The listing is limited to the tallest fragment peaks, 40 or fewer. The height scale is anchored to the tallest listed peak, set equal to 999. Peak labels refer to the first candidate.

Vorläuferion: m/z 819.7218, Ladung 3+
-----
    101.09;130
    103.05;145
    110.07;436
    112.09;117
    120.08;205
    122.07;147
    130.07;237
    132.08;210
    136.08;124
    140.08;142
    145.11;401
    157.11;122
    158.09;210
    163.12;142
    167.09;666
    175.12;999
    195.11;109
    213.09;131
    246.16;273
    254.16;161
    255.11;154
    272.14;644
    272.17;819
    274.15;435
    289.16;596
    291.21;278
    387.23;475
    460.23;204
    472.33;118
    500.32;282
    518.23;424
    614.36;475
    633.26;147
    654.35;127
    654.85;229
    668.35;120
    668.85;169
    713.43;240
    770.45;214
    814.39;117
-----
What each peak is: imm. H = 110.07, imm. R-NH3 = 112.09, imm. F = 120.08, cleaved tag = 145.11, y1-H2O+ = 157.11, y1-NH3+ = 158.09, y1+ = 175.12, a1+ = 246.16, y2-NH3+ = 272.14, b1+ = 274.15, y2+ = 289.16, b2+ = 387.23, a3+ = 472.33, b3+ = 500.32, y4+ = 518.23, b4+ = 614.36, y5+ = 633.26, b10++ = 668.35, b10++ 13C = 668.85, b5+ = 713.43, b6+ = 770.45
Proposed peptide: [iTRAQ4plex]-EIINVGHSFH[Carbamidomethyl]VNFEDNDNR, probability 35%; alternatively [iTRAQ4plex]-EIINVGH[Carbamidomethyl]SFHVNFEDNDNR, probability 35%; alternatively something unlisted, probability 30%
The peaks do not settle the modification site.

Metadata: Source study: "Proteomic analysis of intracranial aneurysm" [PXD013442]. The sample derives from Homo sapiens. The sample: material: brain vessel tissue; groups in itraq mix: control and three intracranial aneurysm subgroups (pooled). The proteins underwent trypsin digestion. Run on LTQ Orbitrap, fragmented with HCD.